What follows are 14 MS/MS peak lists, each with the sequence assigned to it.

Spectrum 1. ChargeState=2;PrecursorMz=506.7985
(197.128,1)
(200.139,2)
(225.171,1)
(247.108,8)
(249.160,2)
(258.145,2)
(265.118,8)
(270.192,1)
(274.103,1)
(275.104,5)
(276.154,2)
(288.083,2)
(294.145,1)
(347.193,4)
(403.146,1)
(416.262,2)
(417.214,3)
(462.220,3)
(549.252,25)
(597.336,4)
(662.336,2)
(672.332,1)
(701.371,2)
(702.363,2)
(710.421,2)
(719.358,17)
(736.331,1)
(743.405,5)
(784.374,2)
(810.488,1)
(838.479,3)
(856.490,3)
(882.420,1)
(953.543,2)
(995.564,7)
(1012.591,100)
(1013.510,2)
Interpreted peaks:
b2 270.192
y3 416.262
b5 597.336
b6 710.421
y6 743.405
a7 810.488
b7 838.479
y7 856.490
parent 1012.591
Proposed peptide: RLPTELQR
Match confidence: good
Mods: none; Intensity explained: 52%; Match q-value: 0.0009; Species: Saccharomyces cerevisiae

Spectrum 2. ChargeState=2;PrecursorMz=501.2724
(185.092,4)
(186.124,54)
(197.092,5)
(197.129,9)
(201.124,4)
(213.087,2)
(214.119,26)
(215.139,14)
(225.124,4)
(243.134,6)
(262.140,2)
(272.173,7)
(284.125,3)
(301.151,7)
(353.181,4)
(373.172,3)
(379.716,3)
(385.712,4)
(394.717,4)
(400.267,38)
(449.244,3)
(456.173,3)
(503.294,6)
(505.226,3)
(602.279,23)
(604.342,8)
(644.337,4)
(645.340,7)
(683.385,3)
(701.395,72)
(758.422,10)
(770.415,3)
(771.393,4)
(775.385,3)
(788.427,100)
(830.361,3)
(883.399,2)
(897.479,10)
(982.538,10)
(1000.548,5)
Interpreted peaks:
int. SP 185.092
a2 186.124
b2-NH3 197.092
b2 214.119
b3-NH3 284.125
b3 301.151
y7-H2O++ 385.712
y7++ 394.717
y4 503.294
y5 604.342
y6-H2O 683.385
y6 701.395
y7-H2O 770.415
y7-NH3 771.393
y7 788.427
Proposed peptide: NVSPTTNLR
Match confidence: firm
Mods: none; Intensity explained: 62%; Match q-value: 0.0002; Species: Saccharomyces cerevisiae

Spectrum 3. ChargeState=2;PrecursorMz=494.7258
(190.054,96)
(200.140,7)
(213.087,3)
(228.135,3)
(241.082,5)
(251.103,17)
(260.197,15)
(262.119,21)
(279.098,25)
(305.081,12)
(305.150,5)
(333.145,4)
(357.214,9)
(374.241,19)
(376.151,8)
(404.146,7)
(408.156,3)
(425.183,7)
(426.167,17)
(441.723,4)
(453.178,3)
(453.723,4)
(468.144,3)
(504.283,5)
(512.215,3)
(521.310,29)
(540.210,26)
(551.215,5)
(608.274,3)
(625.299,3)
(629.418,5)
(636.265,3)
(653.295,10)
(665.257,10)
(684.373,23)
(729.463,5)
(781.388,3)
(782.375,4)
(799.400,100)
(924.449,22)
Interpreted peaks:
b1 190.054
int. NI-CO 200.140
int. NI 228.135
b2-CH4SO 241.082
int. DY-CO 251.103
y2 260.197
int. FN 262.119
int. DY 279.098
b2 305.081
y3-NH3 357.214
y3 374.241
b3-CH4SO 404.146
int. YFN 425.183
int. DYF 426.167
b3 468.144
y4-NH3 504.283
y4 521.310
int. DYFN 540.210
b4-CH4SO 551.215
b5-CH4SO 665.257
y5 684.373
y6-H2O 781.388
y6-NH3 782.375
y6 799.400
Proposed peptide: (ac)-M(ox)DYFNIK
Match confidence: firm
Mods: acetylation on the N-terminus and oxidation on M1; Intensity explained: 84%; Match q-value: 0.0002; Species: Saccharomyces cerevisiae

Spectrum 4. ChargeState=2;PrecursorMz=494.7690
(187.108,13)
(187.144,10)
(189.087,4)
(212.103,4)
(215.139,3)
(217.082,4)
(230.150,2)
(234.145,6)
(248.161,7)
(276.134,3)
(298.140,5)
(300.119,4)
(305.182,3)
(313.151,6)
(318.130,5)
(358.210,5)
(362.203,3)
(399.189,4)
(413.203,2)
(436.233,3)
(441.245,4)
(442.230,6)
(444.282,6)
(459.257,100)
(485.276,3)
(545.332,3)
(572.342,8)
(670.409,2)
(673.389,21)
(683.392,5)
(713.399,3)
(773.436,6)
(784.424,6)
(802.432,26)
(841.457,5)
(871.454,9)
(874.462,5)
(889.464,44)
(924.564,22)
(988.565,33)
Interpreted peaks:
b2 187.108
int. TI-CO 187.144
int. SE-CO 189.087
int. PN 212.103
int. TI 215.139
int. SE 217.082
y2-H2O 230.150
y2 248.161
b3-H2O 298.140
int. SET-H2O 300.119
int. PNT 313.151
int. SET 318.130
y3 362.203
b4-H2O 399.189
y8-H2O++ 436.233
y4-H2O 441.245
y4-NH3 442.230
y4 459.257
y5 572.342
y6 673.389
y7-H2O 784.424
y7 802.432
y8-H2O 871.454
y8 889.464
Proposed peptide: VSETIPNTK
Match confidence: firm
Mods: none; Intensity explained: 73%; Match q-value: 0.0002; Species: Saccharomyces cerevisiae

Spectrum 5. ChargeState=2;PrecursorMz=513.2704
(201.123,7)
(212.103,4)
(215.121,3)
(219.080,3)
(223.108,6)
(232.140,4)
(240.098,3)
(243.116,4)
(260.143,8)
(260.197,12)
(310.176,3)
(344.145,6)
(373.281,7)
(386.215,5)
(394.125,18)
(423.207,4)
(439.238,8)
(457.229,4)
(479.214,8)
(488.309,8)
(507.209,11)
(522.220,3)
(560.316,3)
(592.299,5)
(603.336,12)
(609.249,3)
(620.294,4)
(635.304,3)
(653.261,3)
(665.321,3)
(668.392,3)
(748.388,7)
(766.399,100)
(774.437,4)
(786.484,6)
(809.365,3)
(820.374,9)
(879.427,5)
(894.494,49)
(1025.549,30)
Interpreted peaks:
b2-NH3 243.116
b2 260.143
y2 260.197
int. DDL 344.145
y3 373.281
int. YDD 394.125
b3 423.207
y7-NH3++ 439.238
int. DDLL 457.229
y4 488.309
int. YDDL 507.209
int. KYDD 522.220
y5 603.336
b5 653.261
y6-H2O 748.388
y6 766.399
b7 879.427
y7 894.494
parent 1025.549
Proposed peptide: MKYDDLLK
Match confidence: firm
Mods: none; Intensity explained: 76%; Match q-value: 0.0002; Species: Saccharomyces cerevisiae

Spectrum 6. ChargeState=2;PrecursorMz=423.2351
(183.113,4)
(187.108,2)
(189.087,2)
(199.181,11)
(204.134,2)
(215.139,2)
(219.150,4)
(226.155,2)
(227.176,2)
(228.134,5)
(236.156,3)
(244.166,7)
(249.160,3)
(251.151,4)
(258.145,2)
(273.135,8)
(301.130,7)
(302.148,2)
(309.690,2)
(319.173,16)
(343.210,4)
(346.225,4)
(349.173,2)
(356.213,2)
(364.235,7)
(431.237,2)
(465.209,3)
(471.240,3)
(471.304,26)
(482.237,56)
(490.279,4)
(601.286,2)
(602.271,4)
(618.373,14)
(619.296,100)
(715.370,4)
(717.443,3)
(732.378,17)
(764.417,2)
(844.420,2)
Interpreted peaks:
a2 199.181
b2 227.176
int. LH 251.151
int. HY-CO 273.135
int. HY 301.130
y3-NH3 302.148
y3 319.173
b3-H2O 346.225
b3 364.235
y4-NH3 465.209
int. LHYG 471.240
y4 482.237
y5-H2O 601.286
y5-NH3 602.271
y5 619.296
y6 732.378
Proposed peptide: LLHYGSR
Match confidence: firm
Mods: none; Intensity explained: 70%; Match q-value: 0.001; Species: Saccharomyces cerevisiae

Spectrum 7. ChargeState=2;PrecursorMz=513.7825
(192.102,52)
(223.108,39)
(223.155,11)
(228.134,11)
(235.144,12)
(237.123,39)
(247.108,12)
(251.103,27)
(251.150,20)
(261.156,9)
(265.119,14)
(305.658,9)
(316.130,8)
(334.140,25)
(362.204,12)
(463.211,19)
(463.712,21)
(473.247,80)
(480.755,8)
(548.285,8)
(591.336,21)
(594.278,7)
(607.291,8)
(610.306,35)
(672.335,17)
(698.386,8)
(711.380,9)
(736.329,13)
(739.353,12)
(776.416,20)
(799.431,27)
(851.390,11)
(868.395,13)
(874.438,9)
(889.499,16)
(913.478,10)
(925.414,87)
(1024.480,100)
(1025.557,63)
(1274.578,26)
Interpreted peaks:
b2 228.134
y6 698.386
b7-NH3 776.416
y7 799.431
y8 913.478
Proposed peptide: INTVDHLSK
Match confidence: good
Mods: none; Intensity explained: 8%; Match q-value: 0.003; Species: Saccharomyces cerevisiae

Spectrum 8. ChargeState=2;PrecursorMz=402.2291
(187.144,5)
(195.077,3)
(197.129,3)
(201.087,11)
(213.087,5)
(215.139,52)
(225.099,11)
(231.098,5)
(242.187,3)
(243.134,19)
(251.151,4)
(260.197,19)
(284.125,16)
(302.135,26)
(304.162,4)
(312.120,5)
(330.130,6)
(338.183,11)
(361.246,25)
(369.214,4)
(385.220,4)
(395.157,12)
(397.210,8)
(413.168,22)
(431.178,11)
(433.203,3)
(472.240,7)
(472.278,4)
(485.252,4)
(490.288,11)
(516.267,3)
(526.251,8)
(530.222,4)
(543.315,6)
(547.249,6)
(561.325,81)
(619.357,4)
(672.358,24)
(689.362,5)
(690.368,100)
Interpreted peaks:
int. EA 201.087
int. ET-H2O 213.087
a2 215.139
int. ET 231.098
y2-H2O 242.187
b2 243.134
y2 260.197
int. AET-H2O 284.125
int. AET 302.135
int. EAE-H2O 312.120
int. EAE 330.130
y3 361.246
int. EAET 431.178
y4-H2O 472.278
y4 490.288
b5-H2O 526.251
y5-H2O 543.315
y5 561.325
y6-H2O 672.358
y6 690.368
Proposed peptide: IEAETIK
Match confidence: firm
Mods: none; Intensity explained: 78%; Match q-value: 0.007; Species: Saccharomyces cerevisiae

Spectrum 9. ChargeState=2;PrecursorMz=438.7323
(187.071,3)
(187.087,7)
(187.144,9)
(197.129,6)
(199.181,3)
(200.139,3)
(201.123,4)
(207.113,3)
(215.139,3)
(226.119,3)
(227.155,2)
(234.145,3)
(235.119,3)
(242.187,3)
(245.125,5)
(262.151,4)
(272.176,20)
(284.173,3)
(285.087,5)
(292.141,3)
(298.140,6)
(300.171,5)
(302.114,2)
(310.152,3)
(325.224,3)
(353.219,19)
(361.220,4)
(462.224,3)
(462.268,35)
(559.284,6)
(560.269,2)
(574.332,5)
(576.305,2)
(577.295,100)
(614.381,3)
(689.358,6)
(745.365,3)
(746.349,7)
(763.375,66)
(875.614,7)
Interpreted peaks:
int. TV 201.123
y2-NH3 245.125
y2 262.151
a2 272.176
b2 300.171
int. WD 302.114
y3 361.220
y4 462.268
y5-H2O 559.284
y5-NH3 560.269
y5 577.295
y6-H2O 745.365
y6-NH3 746.349
y6 763.375
Proposed peptide: IWDTVSR
Match confidence: firm
Mods: none; Intensity explained: 69%; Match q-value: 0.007; Species: Saccharomyces cerevisiae

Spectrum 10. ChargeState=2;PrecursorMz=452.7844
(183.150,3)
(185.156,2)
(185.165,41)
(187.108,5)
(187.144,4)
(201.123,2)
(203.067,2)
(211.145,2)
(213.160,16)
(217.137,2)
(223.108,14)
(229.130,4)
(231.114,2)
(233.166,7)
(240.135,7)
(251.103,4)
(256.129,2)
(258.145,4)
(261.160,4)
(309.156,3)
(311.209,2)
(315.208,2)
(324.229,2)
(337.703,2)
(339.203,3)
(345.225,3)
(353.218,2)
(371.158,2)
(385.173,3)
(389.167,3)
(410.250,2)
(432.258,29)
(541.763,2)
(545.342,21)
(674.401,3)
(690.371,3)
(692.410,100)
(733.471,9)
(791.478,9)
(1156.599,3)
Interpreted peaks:
a2 185.165
int. SV 187.108
int. LS 201.123
b2 213.160
y2-NH3 229.130
int. FL-CO 233.166
int. SVA-H2O 240.135
int. SVA 258.145
int. FL 261.160
y6-H2O++ 337.703
y3 345.225
y4 432.258
y5 545.342
y6-H2O 674.401
y6 692.410
y7 791.478
Proposed peptide: LVFLSVAR
Match confidence: firm
Mods: none; Intensity explained: 77%; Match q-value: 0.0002; Species: Saccharomyces cerevisiae

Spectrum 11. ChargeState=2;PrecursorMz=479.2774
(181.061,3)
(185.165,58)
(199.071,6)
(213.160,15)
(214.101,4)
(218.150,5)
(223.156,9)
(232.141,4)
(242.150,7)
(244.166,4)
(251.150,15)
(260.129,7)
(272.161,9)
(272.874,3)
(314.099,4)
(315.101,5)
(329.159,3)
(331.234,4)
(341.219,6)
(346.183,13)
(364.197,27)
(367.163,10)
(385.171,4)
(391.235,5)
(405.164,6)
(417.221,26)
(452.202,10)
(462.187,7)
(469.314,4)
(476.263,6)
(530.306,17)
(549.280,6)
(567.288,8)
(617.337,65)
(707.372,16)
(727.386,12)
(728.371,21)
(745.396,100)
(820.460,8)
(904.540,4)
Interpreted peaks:
a2 185.165
b2 213.160
y2 232.141
int. IQ 242.150
int. SLA 272.161
y3-NH3 329.159
b3 341.219
y3 346.183
y7-H2O++ 364.197
y4 417.221
y5 530.306
y6 617.337
y7-H2O 727.386
y7-NH3 728.371
y7 745.396
Proposed peptide: VIQSLANGR
Match confidence: firm
Mods: none; Intensity explained: 70%; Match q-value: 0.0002; Species: Saccharomyces cerevisiae

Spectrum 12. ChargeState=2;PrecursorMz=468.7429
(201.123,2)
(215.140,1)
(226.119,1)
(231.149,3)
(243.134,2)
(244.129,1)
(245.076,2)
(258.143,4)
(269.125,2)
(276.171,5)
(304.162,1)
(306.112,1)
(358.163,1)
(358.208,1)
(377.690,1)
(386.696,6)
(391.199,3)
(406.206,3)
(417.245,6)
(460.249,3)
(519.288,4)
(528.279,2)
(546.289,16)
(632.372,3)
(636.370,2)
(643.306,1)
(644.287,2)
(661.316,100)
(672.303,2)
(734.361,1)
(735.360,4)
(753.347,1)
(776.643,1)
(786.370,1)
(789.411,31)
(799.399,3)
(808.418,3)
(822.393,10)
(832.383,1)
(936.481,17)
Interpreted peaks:
int. EL-CO 215.140
int. EL 243.134
int. KD 244.129
int. DE 245.076
b2 276.171
y2 304.162
int. DEL 358.163
y6-NH3++ 386.696
b3 391.199
y3 417.245
y4-H2O 528.279
y4 546.289
y5-H2O 643.306
y5-NH3 644.287
y5 661.316
y6 789.411
parent 936.481
Proposed peptide: FKDELER
Match confidence: firm
Mods: none; Intensity explained: 77%; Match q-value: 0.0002; Species: Saccharomyces cerevisiae

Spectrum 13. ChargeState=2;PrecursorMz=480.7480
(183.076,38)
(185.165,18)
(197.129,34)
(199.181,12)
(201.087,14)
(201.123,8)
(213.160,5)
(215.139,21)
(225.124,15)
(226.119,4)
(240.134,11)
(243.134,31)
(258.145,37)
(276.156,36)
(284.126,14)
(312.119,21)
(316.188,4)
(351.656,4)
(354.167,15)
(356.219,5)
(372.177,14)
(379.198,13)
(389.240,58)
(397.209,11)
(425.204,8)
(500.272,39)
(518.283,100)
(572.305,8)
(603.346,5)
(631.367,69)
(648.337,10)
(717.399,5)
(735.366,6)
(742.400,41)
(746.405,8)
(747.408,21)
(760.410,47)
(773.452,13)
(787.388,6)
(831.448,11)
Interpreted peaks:
b2-H2O 183.076
b2 201.087
int. EI-CO 215.139
int. EI-H2O 225.124
int. EI 243.134
y2-H2O 258.145
y2 276.156
b3-H2O 312.119
y5++ 316.188
int. EIE-H2O 354.167
int. IEL 356.219
int. EIE 372.177
y3 389.240
b4-H2O 425.204
y4-H2O 500.272
y4 518.283
y5 631.367
y6-H2O 742.400
y6 760.410
y7 831.448
Proposed peptide: EAEIELEK
Match confidence: firm
Mods: none; Intensity explained: 74%; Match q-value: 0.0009; Species: Saccharomyces cerevisiae

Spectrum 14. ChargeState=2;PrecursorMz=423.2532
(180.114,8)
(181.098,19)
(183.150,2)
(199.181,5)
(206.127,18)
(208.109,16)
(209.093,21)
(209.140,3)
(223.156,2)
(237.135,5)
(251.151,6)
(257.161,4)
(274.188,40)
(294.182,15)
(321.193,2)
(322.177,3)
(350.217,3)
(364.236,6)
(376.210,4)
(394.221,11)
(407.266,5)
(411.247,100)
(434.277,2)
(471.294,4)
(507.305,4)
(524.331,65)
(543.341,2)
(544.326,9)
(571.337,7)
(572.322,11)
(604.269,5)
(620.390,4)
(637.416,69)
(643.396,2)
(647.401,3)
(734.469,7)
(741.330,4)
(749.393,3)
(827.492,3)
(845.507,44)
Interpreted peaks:
a2 181.098
b2 209.093
int. HV-CO 209.140
int. LH-CO 223.156
int. HV 237.135
int. LH 251.151
y2-NH3 257.161
y2 274.188
a3 294.182
b3 322.177
int. LHV 350.217
int. LLH 364.236
y3-NH3 394.221
y3 411.247
y4-NH3 507.305
y4 524.331
a5 544.326
b5 572.322
y5-NH3 620.390
y5 637.416
y6 734.469
parent 845.507
Proposed peptide: (pyro)-QPLLHVR
Match confidence: firm
Mods: cyclisation to pyroglutamate on the N-terminus; Intensity explained: 83%; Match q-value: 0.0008; Species: Saccharomyces cerevisiae

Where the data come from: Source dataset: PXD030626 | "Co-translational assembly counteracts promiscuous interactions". Organism: Saccharomyces cerevisiae. The study asks whether structural motifs in yeast nucleoporins drive co-translational assembly of nuclear pore subcomplexes. Quantitative mass spectrometry of StrepII-tagged Nsp1 pull-downs compared complex composition between Nup57 wild-type and Nup57 mutant strains (alpha-beta domain deletion and CCS1 chimeras with Nup82). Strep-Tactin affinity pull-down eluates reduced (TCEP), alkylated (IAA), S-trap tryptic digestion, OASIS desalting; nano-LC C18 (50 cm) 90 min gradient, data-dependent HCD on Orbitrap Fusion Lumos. Protease: trypsin. Measurements were performed with Orbitrap Fusion Lumos as the instrument. Multiply charged fragments may be listed at their singly charged m/z, since the data were charge-deconvoluted.